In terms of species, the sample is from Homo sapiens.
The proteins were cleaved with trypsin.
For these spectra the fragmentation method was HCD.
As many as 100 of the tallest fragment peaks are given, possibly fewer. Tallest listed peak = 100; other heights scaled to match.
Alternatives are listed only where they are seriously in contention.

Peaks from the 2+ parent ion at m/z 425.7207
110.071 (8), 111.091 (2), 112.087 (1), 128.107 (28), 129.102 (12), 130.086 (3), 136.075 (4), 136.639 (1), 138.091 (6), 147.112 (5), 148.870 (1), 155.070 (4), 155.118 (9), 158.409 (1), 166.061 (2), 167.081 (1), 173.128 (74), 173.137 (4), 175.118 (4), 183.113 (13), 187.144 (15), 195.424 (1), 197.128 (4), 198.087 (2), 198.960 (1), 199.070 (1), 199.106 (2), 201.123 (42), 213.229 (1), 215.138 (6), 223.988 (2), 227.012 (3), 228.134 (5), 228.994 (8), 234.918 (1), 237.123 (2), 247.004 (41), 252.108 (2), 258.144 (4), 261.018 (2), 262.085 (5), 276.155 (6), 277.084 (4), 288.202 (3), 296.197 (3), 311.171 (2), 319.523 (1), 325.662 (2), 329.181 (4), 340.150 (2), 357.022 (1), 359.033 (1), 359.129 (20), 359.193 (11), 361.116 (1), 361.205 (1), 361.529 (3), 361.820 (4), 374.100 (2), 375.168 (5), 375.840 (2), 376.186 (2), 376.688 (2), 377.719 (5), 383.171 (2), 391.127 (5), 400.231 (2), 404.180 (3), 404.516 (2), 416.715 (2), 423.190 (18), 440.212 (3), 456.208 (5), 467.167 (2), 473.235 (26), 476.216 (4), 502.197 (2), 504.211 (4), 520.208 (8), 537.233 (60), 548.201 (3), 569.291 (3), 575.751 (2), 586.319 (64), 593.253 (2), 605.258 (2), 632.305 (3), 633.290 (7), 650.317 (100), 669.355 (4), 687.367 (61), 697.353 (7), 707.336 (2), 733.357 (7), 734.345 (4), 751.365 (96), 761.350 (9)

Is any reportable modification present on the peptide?
Yes, the peptide bears oxidation on M5.

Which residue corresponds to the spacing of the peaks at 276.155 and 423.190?
The gap comes to 147.035. The residue that fits is methionine (M) with oxidation, residue mass 147.035.

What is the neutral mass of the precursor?
The expression (m/z − 1.00728) × 2 evaluates to 849.427 Da.

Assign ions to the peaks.
y1+ +K = 147.112, y2+ +E = 276.155, y3+ +M[Oxidation] = 423.190, y4+ +N = 537.233, y5+ +L = 650.317, y5++ = 325.662, y6+ +T = 751.365, y6++ = 376.186, b2+ +VT = 201.123, y1-H2O+ = 129.102, y1-NH3+ = 130.086, y2-H2O+ = 258.144, y3-CH4SO+ = 359.193, y4-CH4SO+ = 473.235, y4-NH3+ = 520.208, y5-CH4SO+ = 586.319, y5-H2O+ = 632.305, y5-NH3+ = 633.290, y6-CH4SO+ = 687.367, y6-H2O+ = 733.357, y6-NH3+ = 734.345, b2-H2O+ = 183.113, b3-H2O+ = 296.197, a2+ = 173.128, parent-H2O++ = 416.715, internal TL-CO = 187.144, internal TL-H2O = 197.128, internal TL = 215.138, internal LN = 228.134, internal NM[Oxidation] = 262.085, internal M[Oxidation]E = 277.084, internal TLN-H2O = 311.171, internal TLN = 329.181, internal LNM[Oxidation] = 375.168, internal NM[Oxidation]E = 391.127, internal TLNM[Oxidation] = 476.216, internal LNM[Oxidation]E = 504.211

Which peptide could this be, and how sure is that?
VTLNM[Oxidation]EK [99%]

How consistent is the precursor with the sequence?
The calculated m/z equals 425.7206; accordingly, the error equals +0.3 ppm.

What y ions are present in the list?
y1, y2, y3, y4, y5 and y6.

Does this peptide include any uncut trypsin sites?
No.